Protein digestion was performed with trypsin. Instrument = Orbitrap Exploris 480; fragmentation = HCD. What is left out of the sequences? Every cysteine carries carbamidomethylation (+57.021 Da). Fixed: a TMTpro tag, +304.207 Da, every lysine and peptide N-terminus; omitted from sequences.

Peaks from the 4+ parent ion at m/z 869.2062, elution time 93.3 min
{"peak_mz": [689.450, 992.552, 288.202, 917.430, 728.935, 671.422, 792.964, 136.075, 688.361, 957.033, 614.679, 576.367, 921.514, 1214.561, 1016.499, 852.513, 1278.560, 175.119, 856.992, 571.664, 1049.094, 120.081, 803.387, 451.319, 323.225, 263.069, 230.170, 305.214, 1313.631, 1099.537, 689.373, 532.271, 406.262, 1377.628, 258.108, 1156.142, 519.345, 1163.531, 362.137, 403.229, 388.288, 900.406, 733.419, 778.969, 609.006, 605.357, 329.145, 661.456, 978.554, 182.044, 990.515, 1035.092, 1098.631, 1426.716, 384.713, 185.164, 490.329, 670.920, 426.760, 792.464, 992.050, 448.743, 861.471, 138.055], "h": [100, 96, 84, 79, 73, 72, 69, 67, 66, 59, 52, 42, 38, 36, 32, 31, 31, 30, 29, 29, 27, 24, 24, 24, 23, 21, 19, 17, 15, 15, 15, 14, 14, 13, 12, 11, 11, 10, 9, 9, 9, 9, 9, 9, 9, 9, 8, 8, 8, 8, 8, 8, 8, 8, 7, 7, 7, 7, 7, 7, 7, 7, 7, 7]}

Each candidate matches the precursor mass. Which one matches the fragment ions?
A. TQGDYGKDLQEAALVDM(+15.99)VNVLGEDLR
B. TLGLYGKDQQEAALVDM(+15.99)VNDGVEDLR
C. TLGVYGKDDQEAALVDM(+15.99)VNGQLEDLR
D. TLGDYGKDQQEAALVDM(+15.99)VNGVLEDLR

B
The counts of b and y ions that match are 6 for A, 26 for B, 8 for C and 8 for D.

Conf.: 99%
Explained peaks: {"imm Y": 136.075, "y(1)+": 175.119, "int QE": 258.108, "int DM(+15.99)": 263.069, "y(2)+": 288.202, "intact tag": 305.214, "int QEA": 329.145, "int VDM(+15.99)": 362.137, "y(3)+": 403.229, "b(1)+": 406.262, "int GK": 490.329, "b(2)+": 519.345, "y(4)+": 532.271, "b(3)+": 576.367, "int GKD": 605.357, "a(4)+": 661.456, "b(7)++": 671.422, "y(6)+": 688.361, "b(4)+": 689.450, "b(8)++": 728.935, "int GKDQ": 733.419, "b(9)++": 792.964, "y(7)+": 803.387, "b(5)+": 852.513, "b(10)++": 856.992, "y(8)-NH3+": 900.406, "y(8)+": 917.430, "b(11)++": 921.514, "b(12)++": 957.033, "b(13)++": 992.552, "y(9)+": 1016.499, "b(14)++": 1049.094, "b(15)++": 1098.631, "y(10)-CH4SO+": 1099.537, "b(16)++": 1156.142, "y(10)+": 1163.531, "y(11)-CH4SO+": 1214.561, "y(11)+": 1278.560, "y(12)-CH4SO+": 1313.631, "y(12)+": 1377.628, "y(13)-CH4SO+": 1426.716}